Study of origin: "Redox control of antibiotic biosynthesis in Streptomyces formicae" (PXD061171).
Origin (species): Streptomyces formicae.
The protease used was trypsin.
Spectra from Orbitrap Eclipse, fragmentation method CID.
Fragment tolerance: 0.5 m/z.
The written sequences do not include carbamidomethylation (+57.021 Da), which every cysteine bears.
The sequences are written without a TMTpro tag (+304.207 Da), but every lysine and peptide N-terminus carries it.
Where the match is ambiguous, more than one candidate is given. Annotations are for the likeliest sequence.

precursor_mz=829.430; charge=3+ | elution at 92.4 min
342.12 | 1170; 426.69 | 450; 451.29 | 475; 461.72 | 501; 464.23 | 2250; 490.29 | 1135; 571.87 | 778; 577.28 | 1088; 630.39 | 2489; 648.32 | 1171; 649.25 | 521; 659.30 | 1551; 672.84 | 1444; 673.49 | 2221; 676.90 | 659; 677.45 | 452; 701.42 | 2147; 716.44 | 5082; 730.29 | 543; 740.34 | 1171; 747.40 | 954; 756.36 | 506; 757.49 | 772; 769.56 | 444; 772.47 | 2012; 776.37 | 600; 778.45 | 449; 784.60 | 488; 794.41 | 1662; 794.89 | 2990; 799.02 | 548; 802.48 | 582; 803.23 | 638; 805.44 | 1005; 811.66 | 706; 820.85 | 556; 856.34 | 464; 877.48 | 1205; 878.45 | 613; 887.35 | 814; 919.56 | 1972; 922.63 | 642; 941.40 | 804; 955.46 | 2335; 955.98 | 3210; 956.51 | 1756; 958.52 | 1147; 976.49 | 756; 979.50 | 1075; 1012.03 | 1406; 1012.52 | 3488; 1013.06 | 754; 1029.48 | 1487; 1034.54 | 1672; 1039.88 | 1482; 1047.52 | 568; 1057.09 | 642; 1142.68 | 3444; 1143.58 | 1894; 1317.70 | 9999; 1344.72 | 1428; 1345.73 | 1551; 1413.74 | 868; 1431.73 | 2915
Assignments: 464.23: y3, 577.28: y4, 648.32: y5, 877.48: y7, 976.49: y8, 1047.52: y9, 1344.72: y12, 672.84: y12^2, 794.41: b4, 922.63: b6, 979.50: b7, 1142.68: b8, 676.90: b10^2, 805.44: b13^2, 955.98: b16^2, 1012.52: b17^2, 630.39: y5-H2O, 958.52: y8-H2O, 1029.48: y9-H2O, 649.25: y5 isotope, 878.45: y7 isotope, 1143.58: b8 isotope
Interpretation: TQM[Oxidation]LGAGYPLSAVTQALCER
Posterior probability: 99%
Modified residues: oxidation on M3 | Elemental formula: C100[13C]7H177N27[15N]2O34S2 | Share of listed intensity explained: 36% | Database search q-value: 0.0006 | Source protein: Phosphoenolpyruvate transferase (fbiA, A0A291Q951) | Taxon: Streptomyces formicae | Precursor neutral mass: 2485.268 Da